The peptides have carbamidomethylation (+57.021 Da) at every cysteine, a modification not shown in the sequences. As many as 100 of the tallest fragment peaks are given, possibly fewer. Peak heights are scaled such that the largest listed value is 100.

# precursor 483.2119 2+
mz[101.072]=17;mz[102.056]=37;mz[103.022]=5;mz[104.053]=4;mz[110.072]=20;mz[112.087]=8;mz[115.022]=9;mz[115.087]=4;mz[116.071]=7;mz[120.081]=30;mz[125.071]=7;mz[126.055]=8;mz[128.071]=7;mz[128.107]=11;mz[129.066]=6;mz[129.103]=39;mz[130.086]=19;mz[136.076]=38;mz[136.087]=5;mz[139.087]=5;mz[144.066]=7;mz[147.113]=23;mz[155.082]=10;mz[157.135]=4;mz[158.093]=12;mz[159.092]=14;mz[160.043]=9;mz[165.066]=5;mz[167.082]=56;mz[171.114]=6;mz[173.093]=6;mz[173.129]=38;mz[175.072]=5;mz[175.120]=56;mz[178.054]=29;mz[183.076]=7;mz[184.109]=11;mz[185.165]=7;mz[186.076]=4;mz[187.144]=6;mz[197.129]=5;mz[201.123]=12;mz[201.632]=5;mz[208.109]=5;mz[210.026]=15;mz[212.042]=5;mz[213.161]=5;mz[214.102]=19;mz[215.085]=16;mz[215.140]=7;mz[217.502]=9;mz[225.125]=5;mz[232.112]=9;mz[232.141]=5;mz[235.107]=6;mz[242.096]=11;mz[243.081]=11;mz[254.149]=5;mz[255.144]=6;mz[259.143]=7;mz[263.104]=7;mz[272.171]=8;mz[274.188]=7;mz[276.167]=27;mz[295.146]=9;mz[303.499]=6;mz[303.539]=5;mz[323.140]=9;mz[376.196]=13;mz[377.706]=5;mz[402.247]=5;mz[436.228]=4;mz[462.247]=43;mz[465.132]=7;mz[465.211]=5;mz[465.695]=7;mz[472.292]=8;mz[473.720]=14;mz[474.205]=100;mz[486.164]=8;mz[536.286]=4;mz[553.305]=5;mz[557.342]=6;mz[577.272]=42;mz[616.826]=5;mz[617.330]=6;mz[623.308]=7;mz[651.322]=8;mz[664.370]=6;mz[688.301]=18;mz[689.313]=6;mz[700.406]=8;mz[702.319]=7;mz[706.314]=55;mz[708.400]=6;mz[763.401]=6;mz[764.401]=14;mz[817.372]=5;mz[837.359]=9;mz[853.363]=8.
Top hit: QMEDWTR
Assignment confidence: secure, 99%
Formula: C40H60N12O14S; Calculated monoisotopic mass: 964.4073 Da; Precursor mass error: +2.1 ppm; Explained intensity: 38%; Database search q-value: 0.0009; Observed mass: 964.409 Da; Order not shown by the fragments: none
Matched peaks: 101.072 is a1, 102.056 is Imm-E, 104.053 is Imm-M, 112.087 is Imm-R-17, 158.093 is y1-17, 159.092 is Imm-W, 175.120 is y1, 232.112 is a2, 242.096 is b2-18, 243.081 is b2-17, 259.143 is y2-17, 276.167 is y2, 462.247 is y3, 474.205 is precursor-18^2+, 486.164 is b4-18, 577.272 is y4, 688.301 is y5-18, 706.314 is y5, 837.359 is y6

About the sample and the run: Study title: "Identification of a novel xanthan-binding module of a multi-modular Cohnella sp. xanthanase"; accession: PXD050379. Organism of origin: Cohnella sp. Conditions of this sample: strain: 56 VKM B-36720; genome: JAZDQE000000000; material: culture supernatant (secretome); extract: in-gel tryptic digest. Peptides were produced with trypsin as the protease. Instrument: Q Exactive HF (fragmentation by HCD).